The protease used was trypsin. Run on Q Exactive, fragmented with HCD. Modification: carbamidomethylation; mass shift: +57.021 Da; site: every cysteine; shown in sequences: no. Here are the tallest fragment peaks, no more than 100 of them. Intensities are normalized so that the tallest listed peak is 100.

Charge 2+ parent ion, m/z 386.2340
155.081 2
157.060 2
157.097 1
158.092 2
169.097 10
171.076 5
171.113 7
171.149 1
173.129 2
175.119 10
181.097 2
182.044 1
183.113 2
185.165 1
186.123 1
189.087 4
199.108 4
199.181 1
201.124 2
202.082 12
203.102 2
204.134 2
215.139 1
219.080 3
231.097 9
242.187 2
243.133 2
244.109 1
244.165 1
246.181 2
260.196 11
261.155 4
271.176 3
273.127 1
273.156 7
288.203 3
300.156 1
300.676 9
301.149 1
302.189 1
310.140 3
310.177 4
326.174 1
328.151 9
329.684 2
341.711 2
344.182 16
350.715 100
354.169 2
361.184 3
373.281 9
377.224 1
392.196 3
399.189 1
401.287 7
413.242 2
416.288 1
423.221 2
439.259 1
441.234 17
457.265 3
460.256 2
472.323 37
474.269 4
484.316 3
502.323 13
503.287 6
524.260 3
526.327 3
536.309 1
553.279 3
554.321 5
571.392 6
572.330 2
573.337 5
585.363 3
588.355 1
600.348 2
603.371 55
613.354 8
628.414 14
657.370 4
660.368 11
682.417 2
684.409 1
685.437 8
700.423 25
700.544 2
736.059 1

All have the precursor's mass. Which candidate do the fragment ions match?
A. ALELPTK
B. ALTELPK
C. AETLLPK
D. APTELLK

Answer: D, APTELLK.

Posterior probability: 0.98
Marked peaks: 169.097 b2, 171.113 internal-PT-28, 181.097 internal-PT-18, 199.108 internal-PT, 203.102 internal-TE-28, 215.139 internal-EL-28, 231.097 internal-TE, 242.187 y2-18, 243.133 internal-EL, 260.196 y2, 302.189 y5^2, 310.140 internal-PTE-18, 326.174 internal-TEL-18, 328.151 internal-PTE, 341.711 y6-18^2, 344.182 internal-TEL, 350.715 y6^2, 373.281 y3, 377.224 precursor-18^2, 399.189 b4, 441.234 internal-PTEL, 457.265 internal-TELL, 484.316 y4-18, 502.323 y4, 554.321 internal-PTELL, 585.363 y5-18, 603.371 y5, 682.417 y6-18, 700.423 y6